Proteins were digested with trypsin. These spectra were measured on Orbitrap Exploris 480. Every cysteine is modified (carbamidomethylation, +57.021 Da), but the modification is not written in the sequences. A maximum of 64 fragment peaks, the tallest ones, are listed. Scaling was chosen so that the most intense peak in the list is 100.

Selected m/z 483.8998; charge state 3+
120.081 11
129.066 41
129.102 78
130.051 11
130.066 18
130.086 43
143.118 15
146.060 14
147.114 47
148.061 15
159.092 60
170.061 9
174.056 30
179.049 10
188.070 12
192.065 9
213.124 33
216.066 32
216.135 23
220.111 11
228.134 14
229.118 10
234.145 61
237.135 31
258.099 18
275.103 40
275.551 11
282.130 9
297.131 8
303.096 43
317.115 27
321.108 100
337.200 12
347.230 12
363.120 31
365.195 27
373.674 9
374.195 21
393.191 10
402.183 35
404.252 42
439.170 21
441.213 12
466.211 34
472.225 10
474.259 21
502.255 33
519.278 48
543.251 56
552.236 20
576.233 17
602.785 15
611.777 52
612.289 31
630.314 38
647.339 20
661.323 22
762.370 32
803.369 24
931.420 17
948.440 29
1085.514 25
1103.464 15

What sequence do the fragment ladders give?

The precursor at m/z 483.8998, charge 3+, has a neutral mass of 1448.678 Da.

y-ion ladder, read starting at the C-terminus, from H2O plus a proton (19.018):
y1 147.114: +128.096 = K
y2 234.145: +87.031 = S
y3 347.230: +113.085 = L/I
y4 404.252: +57.022 = G
y5 519.278: +115.026 = possibly D
y6 647.339: +128.061 = Q
y7 762.370: +115.031 = D
y8 948.440: +186.070 = W
y9 1085.514: +137.074 = H
Final y -> MH+: 364.17 = residues not identified by this step

With a proton (1.007) as the starting point, the b ladder from the N-terminus reads:
b 129.066: +128.059 = a gap consistent with Q, or A + G
b 228.134: +99.068 = V
b 365.195: +137.061 = H
b 502.255: +137.060 = H
b 803.369: +301.114 = a gap consistent with D + W
b 931.420: +128.051 = Q
b 1103.464: +172.044 = a gap consistent with D + G
How far from the last b ion to MH+ minus water? 328.21 = residues not identified by this step

The steps fix [128.059]VHHWDQ[115.026]GLSK, where a mass stands for residues that they leave open. L is written for L/I.

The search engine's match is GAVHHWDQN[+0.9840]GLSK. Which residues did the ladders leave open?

- GA: calculated 128.059, observed 128.059
- N[+0.9840]: calculated 115.027, observed 115.026
Peptide mass: 1448.680 Da (calculated).

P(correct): 0.99
Fragment matches:
129.066 → b2
129.102 → y1-H2O
130.086 → y1-NH3
147.114 → y1
159.092 → imm W
216.135 → y2-H2O
228.134 → b3
234.145 → y2
237.135 → internal-VH
337.200 → a4
347.230 → y3
365.195 → b4
374.195 → internal-VHH
402.183 → b7²⁺
404.252 → y4
439.170 → internal-HWD
441.213 → y11³⁺
466.211 → b8²⁺
474.259 → a5
502.255 → b5
519.278 → y5
543.251 → y9²⁺
552.236 → b10²⁺
576.233 → internal-HHWD
602.785 → y10-H2O²⁺
611.777 → y10²⁺
630.314 → y6-NH3
647.339 → y6
661.323 → y11²⁺
762.370 → y7
803.369 → b7
931.420 → b8
948.440 → y8
1085.514 → y9
1103.464 → b10